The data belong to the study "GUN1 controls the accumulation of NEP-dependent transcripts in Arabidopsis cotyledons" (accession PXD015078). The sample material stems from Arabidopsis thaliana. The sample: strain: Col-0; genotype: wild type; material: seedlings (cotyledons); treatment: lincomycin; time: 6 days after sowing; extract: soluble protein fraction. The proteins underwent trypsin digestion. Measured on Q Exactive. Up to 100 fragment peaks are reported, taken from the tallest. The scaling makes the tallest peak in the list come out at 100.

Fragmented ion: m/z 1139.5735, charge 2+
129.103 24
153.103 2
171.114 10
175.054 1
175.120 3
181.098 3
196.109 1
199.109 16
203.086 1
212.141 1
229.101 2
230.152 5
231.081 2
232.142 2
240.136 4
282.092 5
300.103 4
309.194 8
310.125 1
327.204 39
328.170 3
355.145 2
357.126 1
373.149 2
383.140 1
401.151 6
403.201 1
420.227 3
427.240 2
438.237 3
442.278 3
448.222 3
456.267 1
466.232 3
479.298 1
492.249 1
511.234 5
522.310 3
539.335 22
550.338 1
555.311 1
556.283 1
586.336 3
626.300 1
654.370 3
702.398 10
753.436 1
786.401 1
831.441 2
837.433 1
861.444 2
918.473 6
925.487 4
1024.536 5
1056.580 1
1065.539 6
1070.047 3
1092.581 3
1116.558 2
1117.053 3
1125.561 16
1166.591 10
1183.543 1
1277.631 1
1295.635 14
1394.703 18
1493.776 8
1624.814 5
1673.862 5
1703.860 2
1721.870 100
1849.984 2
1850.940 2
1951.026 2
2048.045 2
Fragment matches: 153.10: internal-T(-18.01)P-28, 171.11: internal-LG, 175.12: y1, 181.10: internal-T(-18.01)P, 199.11: internal-PT, 203.09: a2, 212.14: internal-TK-18, 229.10: internal-PM, 230.15: internal-TK, 231.08: b2, 232.14: y2, 309.19: internal-PTK-18, 310.13: b3-18, 327.20: internal-PTK, 328.17: internal-PMV, 427.24: internal-PMVV, 442.28: y4, 456.27: internal-KPMV, 522.31: y5-17, 539.34: y5, 556.28: internal-PMVVE, 654.37: internal-PTKPMV, 702.40: y6, 831.44: y7, 861.44: y15^2, 918.47: y8, 925.49: y16^2, 1024.54: y18^2, 1065.54: y9, 1166.59: y10, 1277.63: y11-18, 1295.64: y11, 1394.70: y12, 1493.78: y13, 1624.81: y14, 1703.86: y15-18, 1721.87: y15, 1951.03: y17
Assignment: M(+15.99)T(-18.01)PTKPMVVETFSEYPPLGR (0.90)
Error: +6.6 ppm | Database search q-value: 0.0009 | Observed mass: 2277.132 Da